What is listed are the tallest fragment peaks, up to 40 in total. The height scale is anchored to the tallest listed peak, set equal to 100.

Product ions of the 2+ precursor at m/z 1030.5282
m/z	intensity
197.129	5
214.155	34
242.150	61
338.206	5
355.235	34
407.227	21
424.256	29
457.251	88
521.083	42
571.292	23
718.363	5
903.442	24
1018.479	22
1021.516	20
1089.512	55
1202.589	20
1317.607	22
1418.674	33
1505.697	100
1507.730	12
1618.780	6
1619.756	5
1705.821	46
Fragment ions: 1505.697 is y14 | 457.251 is y4 | 242.150 is b2 | 1089.512 is y10 | 1705.821 is y16 | 214.155 is a2 | 355.235 is b3 | 1418.674 is y13 | 424.256 is b4-18 | 903.442 is y8 | 571.292 is y5 | 1317.607 is y12 | 1018.479 is y9 | 1202.589 is y11 | 1021.516 is precursor-18^2+ | 1618.780 is y15 | 338.206 is b3-17 | 718.363 is y6
Possible identities:
* QLISISTDIADNAFNPQGR	99%
Modifications: none | Elemental formula: C88H142N26O31 | Theoretical neutral mass: 2059.0334 Da | Mass error: +4.1 ppm | Intensity explained: 88% | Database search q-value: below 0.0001 | From protein: Replicative DNA helicase (dnaB, Q88DF2) | Location: 127-145 | Protein's organism: Pseudomonas putida | Order not fixed by the main ion series: Q1-L2, N12-A13, P16-R19

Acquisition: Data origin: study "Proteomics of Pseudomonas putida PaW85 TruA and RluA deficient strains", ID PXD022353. The sample was obtained from Pseudomonas putida KT2440. Conditions of this sample: strain: PaW85 (KT2440 isogenic); material: whole cells; genotype: rluA deletion; medium: M9 glucose + casamino acids; time: mid-log phase. Protein digestion was performed with trypsin. Acquired on LTQ Orbitrap XL.